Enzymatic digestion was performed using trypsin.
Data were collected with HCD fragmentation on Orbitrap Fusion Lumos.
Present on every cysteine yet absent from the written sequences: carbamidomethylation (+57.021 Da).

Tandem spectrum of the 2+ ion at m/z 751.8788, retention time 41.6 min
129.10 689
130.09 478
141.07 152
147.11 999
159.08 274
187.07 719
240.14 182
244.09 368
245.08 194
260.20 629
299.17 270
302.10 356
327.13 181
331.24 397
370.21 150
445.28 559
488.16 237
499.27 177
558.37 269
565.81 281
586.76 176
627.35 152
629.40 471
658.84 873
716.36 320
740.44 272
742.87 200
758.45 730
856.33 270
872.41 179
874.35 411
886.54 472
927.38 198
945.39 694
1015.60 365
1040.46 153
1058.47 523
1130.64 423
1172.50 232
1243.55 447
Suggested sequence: ADGEDEKEAINAIK
How sure: very strong, 99%
Formula: C62H103N17O26; Monoisotopic mass: 1501.7260 Da; Mass error: +11.3 ppm; Intensity explained: 89%; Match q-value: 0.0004; Order not fixed by the main ion series: none
Ion assignments:
129.10 689 y1-H2O
130.09 478 y1-NH3
141.07 152 unknown
147.11 999 y1
159.08 274 a2
187.07 719 b2
240.14 182 unknown
244.09 368 b3
245.08 194 int(ED)
260.20 629 y2
299.17 270 int(AIN)
302.10 356 int(DGE)
327.13 181 unknown
331.24 397 y3
370.21 150 int(AINA)
445.28 559 y4
488.16 237 b5
499.27 177 unknown
558.37 269 y5
565.81 281 y10²⁺
586.76 176 b11²⁺
627.35 152 unknown
629.40 471 y6
658.84 873 y12²⁺
716.36 320 y13²⁺
740.44 272 y7-H2O
742.87 200 p-H2O²⁺
758.45 730 y7
856.33 270 b8-H2O
872.41 179 unknown
874.35 411 b8
886.54 472 y8
927.38 198 b9-H2O
945.39 694 b9
1015.60 365 y9
1040.46 153 b10-H2O
1058.47 523 b10
1130.64 423 unknown
1172.50 232 unknown
1243.55 447 b12